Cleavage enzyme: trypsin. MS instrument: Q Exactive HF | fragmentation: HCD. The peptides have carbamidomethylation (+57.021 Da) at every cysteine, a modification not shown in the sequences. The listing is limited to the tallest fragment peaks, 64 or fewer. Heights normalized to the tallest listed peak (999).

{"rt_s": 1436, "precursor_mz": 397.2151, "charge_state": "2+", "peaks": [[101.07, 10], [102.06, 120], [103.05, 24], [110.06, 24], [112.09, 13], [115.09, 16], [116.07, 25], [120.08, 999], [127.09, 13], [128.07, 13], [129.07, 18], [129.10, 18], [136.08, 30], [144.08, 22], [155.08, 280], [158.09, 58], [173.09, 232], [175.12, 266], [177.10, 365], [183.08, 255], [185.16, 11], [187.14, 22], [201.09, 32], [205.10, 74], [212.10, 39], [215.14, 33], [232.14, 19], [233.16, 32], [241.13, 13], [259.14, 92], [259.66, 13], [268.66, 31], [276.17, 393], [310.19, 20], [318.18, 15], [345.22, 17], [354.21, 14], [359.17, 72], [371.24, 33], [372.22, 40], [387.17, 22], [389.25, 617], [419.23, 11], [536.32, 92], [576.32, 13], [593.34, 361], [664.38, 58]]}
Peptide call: EAGFLTR 99%
Mods: none; Molecular formula: C35H56N10O11; Explained intensity: 86%; Bonds covered: 6 of 6
Fragment matches: 101.07 int. AG-CO, 102.06 a1, 112.09 immonium R-NH3, 120.08 immonium F, 129.07 int. AG, 158.09 y1-NH3, 173.09 a2, 175.12 y1, 177.10 int. GF-CO, 183.08 b2-H2O, 187.14 int. LT-CO, 201.09 b2, 205.10 int. GF, 215.14 int. LT, 259.14 y2-NH3, 259.66 y4-H2O(2+), 268.66 y4(2+), 276.17 y2, 318.18 int. GFL, 371.24 y3-H2O, 372.22 y3-NH3, 387.17 b4-H2O, 389.25 y3, 419.23 int. GFLT, 536.32 y4, 576.32 y5-NH3, 593.34 y5, 664.38 y6